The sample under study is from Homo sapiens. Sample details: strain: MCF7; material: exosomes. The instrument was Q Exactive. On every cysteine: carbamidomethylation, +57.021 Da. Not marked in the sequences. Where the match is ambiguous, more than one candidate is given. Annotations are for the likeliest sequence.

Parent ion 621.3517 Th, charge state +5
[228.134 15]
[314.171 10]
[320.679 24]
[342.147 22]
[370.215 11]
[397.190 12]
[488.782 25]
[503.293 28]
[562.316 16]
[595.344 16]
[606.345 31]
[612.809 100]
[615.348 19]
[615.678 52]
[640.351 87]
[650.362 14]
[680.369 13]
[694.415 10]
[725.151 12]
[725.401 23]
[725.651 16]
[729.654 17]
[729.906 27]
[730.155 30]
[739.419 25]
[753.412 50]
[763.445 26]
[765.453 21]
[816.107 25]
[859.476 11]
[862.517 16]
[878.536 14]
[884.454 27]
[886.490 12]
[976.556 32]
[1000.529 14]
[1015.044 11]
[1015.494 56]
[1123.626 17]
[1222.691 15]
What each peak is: -
Best match: not identified
Measured neutral mass: 3101.722 Da